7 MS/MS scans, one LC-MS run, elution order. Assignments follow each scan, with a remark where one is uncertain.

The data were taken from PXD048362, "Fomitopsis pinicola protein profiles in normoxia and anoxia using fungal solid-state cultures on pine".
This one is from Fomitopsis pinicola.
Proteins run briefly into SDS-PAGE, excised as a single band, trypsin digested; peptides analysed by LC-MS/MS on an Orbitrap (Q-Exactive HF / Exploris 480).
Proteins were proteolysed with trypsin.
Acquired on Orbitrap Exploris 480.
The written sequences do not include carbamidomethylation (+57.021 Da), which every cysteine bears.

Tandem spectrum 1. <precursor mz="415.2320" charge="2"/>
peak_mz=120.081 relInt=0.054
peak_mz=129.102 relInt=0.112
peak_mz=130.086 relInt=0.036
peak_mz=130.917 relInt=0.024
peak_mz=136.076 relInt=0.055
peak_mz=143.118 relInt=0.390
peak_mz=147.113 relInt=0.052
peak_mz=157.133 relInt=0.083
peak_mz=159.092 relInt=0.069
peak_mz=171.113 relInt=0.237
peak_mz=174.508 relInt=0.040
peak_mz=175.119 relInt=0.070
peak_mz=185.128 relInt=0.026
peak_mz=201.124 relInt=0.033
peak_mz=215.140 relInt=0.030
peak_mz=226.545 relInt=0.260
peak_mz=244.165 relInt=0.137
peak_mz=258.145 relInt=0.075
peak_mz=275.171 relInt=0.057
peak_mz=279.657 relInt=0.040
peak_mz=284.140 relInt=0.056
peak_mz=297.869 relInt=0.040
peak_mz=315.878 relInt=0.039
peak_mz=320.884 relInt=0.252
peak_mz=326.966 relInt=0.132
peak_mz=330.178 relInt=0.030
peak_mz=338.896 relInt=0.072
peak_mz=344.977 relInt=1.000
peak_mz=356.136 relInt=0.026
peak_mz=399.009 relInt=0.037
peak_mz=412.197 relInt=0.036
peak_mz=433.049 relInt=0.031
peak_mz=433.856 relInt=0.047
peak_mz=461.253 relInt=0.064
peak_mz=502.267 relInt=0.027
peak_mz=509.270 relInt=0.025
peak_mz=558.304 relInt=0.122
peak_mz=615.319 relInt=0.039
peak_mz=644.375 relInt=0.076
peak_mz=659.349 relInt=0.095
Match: AVTPWQK
How sure: secure
Formula: C39H60N10O10
Peak labels:
- 147.113: y1
- 275.171: y2
- 461.253: y3
- 558.304: y4
- 279.657: y4(2+)
- 659.349: y5
- 330.178: y5(2+)
- 171.113: b2
- 129.102: y1-18
- 130.086: y1-17
- 258.145: y2-17
- 143.118: a2
- 244.165: a3
- 412.197: int. PWQ
- 159.092: imm(W)

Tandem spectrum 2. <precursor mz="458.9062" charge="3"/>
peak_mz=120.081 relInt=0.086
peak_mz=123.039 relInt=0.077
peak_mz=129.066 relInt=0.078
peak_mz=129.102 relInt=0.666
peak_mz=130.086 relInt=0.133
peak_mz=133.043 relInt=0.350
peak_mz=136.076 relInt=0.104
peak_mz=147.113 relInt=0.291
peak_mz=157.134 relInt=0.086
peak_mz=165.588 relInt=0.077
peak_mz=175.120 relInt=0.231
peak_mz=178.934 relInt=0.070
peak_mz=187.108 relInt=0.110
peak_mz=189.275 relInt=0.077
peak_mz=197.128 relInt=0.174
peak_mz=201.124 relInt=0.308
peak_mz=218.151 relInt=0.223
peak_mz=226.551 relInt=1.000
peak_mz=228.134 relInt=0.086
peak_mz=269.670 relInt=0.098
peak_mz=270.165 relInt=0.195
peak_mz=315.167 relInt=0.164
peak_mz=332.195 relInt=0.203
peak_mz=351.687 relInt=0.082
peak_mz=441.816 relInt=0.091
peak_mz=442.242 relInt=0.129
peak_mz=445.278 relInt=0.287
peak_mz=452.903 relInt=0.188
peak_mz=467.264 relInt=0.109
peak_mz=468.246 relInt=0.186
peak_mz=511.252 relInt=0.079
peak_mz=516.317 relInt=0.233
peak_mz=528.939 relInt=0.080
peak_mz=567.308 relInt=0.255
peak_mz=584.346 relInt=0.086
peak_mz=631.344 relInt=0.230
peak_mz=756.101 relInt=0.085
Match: QLKDVCDALNAK
How sure: secure
Formula: C57H99N17O20S
Protein match: NAD-binding protein (FOMPIDRAFT_76463, S8FUQ4)
Peak labels:
- 147.113: y1
- 218.151: y2
- 332.195: y3
- 445.278: y4
- 516.317: y5
- 631.344: y6
- 584.346: b5
- 129.102: y1-18
- 130.086: y1-17
- 201.124: y2-17
- 315.167: y3-17
- 467.264: b4-18
- 468.246: b4-17
- 452.903: prec-18(3+)
- 228.134: int. LN
- 133.043: imm(C(cam))

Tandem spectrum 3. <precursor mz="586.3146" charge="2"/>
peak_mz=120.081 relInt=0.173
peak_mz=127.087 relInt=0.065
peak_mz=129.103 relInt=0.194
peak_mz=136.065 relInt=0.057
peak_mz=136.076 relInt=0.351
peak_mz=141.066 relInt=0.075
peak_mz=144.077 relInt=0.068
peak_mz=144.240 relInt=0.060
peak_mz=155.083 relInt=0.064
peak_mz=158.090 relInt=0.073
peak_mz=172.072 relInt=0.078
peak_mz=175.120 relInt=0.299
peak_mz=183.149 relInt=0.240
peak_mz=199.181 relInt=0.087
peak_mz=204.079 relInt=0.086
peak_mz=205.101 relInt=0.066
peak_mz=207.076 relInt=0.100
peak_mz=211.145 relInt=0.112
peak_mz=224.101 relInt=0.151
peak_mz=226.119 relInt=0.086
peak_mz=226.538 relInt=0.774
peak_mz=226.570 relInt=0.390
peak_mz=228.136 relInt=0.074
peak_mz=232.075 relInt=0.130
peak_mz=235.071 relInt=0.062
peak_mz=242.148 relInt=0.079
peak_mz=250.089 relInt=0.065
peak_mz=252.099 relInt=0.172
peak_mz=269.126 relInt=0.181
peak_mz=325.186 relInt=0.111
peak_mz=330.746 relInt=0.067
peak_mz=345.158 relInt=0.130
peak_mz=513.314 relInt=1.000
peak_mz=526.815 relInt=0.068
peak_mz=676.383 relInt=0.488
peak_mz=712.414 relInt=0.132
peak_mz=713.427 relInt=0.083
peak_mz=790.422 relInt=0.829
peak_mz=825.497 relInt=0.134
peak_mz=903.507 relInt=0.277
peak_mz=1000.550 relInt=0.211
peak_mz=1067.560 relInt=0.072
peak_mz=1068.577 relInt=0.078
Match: NGPLNYPQLR
How sure: probable
Other candidates: NGPLNYPQIR (outside chance)
The sequence fits with Ile and with Leu.
Formula: C52H82N16O15
Peak labels (top candidate):
- 175.120: y1
- 513.314: y4
- 676.383: y5
- 790.422: y6
- 903.507: y7
- 1000.550: y8
- 172.072: b2
- 269.126: b3
- 158.090: y1-17
- 252.099: b3-17
- 144.077: a2
- 127.087: int. GP-28
- 155.083: int. GP
- 183.149: int. PL-28
- 211.145: int. PL
- 226.119: int. PQ
- 228.136: int. LN
- 325.186: int. PLN
- 136.076: imm(Y)

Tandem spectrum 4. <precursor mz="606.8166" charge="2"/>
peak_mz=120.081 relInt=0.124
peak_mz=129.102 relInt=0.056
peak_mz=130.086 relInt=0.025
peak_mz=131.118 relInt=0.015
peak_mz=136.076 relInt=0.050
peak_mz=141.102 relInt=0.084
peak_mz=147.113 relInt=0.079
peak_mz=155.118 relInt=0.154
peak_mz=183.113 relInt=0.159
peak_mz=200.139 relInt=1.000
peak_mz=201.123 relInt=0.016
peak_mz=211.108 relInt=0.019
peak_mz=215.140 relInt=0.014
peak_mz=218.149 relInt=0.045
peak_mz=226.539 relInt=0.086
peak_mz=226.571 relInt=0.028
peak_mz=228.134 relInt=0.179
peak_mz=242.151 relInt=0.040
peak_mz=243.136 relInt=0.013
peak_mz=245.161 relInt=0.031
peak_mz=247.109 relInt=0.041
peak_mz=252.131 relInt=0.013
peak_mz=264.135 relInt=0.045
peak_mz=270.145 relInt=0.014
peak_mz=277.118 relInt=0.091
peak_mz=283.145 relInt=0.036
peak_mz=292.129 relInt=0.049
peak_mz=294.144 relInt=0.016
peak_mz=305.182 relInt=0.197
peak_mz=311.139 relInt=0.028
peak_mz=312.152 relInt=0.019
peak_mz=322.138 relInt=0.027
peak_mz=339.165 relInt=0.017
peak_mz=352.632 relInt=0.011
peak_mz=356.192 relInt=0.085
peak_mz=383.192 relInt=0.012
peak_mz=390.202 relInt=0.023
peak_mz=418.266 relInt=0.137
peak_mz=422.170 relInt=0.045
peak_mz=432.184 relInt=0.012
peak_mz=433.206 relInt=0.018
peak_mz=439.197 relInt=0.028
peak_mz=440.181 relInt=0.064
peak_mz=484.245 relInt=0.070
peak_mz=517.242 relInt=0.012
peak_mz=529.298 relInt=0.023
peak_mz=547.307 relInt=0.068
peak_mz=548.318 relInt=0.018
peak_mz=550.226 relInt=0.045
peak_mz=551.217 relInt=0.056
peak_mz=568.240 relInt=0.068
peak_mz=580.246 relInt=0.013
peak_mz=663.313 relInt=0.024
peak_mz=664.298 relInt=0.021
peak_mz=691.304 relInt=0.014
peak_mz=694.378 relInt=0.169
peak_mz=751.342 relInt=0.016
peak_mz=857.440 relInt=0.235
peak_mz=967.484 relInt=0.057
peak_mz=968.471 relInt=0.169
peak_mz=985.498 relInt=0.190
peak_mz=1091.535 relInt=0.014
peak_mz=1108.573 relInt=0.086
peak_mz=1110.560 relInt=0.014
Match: NIQYFEISAK
How sure: secure
Formula: C56H85N13O17
Peak labels:
- 147.113: y1
- 218.149: y2
- 305.182: y3
- 418.266: y4
- 547.307: y5
- 694.378: y6
- 857.440: y7
- 985.498: y8
- 228.134: b2
- 356.192: b3
- 129.102: y1-18
- 130.086: y1-17
- 201.123: y2-17
- 529.298: y5-18
- 967.484: y8-18
- 968.471: y8-17
- 484.245: y8-18(2+)
- 211.108: b2-17
- 339.165: b3-17
- 200.139: a2
- 242.151: int. IQ
- 264.135: int. QY-28
- 277.118: int. FE
- 283.145: int. YF-28
- 292.129: int. QY
- 311.139: int. YF
- 390.202: int. FEI
- 422.170: int. YFE-18
- 439.197: int. QYF
- 440.181: int. YFE
- 568.240: int. QYFE
- 120.081: imm(F)
- 136.076: imm(Y)

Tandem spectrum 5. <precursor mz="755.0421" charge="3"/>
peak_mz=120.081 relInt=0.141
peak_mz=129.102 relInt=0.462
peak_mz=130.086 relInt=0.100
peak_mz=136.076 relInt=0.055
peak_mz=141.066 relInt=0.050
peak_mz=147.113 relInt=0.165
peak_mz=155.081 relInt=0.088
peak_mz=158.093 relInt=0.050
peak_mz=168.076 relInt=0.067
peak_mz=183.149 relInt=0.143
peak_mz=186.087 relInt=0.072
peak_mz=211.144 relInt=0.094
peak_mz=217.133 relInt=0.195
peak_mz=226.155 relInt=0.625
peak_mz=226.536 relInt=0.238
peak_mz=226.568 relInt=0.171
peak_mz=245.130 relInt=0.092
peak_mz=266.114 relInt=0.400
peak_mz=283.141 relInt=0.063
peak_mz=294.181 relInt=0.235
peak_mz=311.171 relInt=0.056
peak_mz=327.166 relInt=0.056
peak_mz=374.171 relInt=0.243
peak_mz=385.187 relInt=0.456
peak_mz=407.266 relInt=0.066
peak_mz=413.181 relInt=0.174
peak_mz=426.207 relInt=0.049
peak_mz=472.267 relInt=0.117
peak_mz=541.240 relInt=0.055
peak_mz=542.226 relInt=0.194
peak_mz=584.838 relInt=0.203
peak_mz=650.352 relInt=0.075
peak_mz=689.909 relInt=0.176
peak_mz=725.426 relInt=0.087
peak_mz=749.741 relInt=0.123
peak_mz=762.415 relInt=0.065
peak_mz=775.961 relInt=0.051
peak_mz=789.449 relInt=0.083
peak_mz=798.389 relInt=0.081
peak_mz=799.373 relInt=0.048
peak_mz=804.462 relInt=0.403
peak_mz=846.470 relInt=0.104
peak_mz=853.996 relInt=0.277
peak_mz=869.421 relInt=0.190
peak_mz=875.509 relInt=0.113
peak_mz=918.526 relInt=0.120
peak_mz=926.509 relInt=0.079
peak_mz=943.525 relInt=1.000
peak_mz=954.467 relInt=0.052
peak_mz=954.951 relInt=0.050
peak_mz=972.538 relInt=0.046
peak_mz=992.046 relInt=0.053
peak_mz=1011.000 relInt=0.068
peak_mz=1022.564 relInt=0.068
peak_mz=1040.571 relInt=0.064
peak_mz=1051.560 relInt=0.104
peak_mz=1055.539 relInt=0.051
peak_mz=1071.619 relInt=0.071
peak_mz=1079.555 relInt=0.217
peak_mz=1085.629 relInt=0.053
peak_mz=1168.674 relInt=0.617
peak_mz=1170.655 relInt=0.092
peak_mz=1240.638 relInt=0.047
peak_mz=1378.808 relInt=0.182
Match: ELILADRDM[Oxidation]VETESDEILR
How sure: uncertain
Peak labels:
- 954.467: y16(2+)
- 1011.000: y17(2+)
- 926.509: b8
- 158.093: y1-17
- 1055.539: b9-18
Apparently also in the isolation window: QGPFEVGTAPIPKPGPGEVLFK, charge 3, m/z 755.75; its peaks: y1 147.113, b2 186.087, b3 283.141, y2 294.181, y3 407.266, y7 789.449, y8 846.470, y9 943.525, y10 1071.619, y11 1168.674, y13 1378.808

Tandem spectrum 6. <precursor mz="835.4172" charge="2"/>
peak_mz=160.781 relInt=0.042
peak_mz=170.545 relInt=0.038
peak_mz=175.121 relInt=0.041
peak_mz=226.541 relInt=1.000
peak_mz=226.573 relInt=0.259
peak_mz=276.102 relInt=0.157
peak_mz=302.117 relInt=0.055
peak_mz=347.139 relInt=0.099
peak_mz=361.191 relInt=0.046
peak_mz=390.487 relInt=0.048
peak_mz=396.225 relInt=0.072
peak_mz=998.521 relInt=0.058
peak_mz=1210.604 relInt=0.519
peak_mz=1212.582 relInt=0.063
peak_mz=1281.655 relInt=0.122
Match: AGM[Oxidation]IAPDDITFAYLR
How sure: probable
Formula: C75H116N18O23S
Protein match: 3-isopropylmalate dehydratase (FOMPIDRAFT_1036341, S8E9Z5)
Peak labels:
- 175.121: y1
- 998.521: y8
- 1210.604: y10
- 1281.655: y11
- 276.102: b3
- 396.225: b5-64

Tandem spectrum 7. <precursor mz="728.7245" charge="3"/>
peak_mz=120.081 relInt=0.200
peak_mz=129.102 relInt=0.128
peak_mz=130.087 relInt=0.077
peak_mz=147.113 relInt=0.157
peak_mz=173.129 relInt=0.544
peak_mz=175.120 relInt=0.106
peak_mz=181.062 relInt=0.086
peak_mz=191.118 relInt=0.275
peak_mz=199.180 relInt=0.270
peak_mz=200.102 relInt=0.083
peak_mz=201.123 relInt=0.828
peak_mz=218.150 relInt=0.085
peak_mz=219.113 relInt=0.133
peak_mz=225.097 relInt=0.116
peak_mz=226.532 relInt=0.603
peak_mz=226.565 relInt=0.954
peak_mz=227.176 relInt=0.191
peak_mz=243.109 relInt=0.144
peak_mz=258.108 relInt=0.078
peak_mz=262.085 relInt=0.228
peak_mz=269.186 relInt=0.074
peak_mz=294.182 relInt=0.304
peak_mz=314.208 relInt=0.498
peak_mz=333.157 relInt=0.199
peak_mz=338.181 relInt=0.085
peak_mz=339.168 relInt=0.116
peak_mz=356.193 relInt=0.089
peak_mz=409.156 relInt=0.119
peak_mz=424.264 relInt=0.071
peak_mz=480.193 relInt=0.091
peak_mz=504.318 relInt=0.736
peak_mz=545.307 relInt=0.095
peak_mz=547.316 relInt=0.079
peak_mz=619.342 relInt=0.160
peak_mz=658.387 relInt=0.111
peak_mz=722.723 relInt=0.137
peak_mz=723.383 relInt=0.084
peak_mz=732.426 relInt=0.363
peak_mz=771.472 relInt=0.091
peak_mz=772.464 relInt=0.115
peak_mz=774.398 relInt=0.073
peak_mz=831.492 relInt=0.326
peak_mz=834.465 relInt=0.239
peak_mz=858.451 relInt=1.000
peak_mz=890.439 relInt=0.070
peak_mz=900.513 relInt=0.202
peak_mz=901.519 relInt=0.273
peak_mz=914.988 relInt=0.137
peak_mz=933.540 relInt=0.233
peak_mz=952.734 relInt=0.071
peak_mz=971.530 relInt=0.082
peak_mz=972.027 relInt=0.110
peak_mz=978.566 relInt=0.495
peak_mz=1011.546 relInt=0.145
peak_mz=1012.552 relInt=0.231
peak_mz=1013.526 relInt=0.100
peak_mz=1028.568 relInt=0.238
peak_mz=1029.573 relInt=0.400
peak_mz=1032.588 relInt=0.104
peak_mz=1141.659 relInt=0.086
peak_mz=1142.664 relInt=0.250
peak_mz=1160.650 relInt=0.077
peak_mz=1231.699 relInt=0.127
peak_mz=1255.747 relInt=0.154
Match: QNLLPAELCTILDRQPFR
How sure: probable
Formula: C96H158N28O28S
Protein match: Piwi domain-containing protein (FOMPIDRAFT_1026619, S8DHV9)
Peak labels:
- 175.120: y1
- 774.398: y12(2+)
- 858.451: y14(2+)
- 914.988: y15(2+)
- 971.530: y16(2+)
- 1028.568: y17(2+)
- 243.109: b2
- 356.193: b3
- 225.097: b2-18
- 338.181: b3-18
- 339.168: b3-17
- 722.723: prec-18(3+)
- 120.081: imm(F)
- 972.027: y16(2+) 13C
Apparently also in the isolation window: AFNM[Oxidation]FVLDPIFK, charge 2, m/z 729.38; its peaks: y1 147.113, b2 219.113, y2 294.182, b3 333.157, b4 480.193, y4 504.318, y5 619.342, y6 732.426, y7 831.492, y8 978.566